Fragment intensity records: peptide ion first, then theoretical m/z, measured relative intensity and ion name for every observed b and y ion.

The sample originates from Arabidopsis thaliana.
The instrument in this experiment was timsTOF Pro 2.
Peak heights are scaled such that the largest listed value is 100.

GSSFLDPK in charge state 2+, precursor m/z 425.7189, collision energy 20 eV
244.166 100 y2
359.193 82 y3
472.277 70 y4
619.345 92 y5
706.377 65 y6

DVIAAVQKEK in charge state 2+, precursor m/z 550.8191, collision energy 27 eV
328.187 70 b3
399.224 64 b4
404.250 33 y3
470.261 57 b5
532.309 66 y4
631.377 37 y5
702.414 33 y6
773.452 100 y7
886.536 60 y8

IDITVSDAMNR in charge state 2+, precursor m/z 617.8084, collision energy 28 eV
606.266 90 y5
693.298 52 y6
792.367 94 y7
893.415 100 y8
1006.499 61 y9
1121.526 52 y10

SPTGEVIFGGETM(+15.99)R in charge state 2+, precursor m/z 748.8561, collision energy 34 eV
286.140 100 b3
343.161 34 b4
423.202 53 y3
472.204 38 b5
571.272 51 b6
609.266 47 y5
666.288 61 y6
684.356 55 b7
813.356 58 y7
926.440 97 y8
1025.508 62 y9
1074.510 47 b11
1154.551 55 y10

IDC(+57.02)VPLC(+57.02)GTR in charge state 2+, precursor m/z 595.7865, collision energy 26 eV
333.188 69 y3
389.149 26 b3
488.217 66 b4
493.219 86 y4
606.303 35 y5
703.356 100 y6
802.424 44 y7
962.455 44 y8
1077.482 43 y9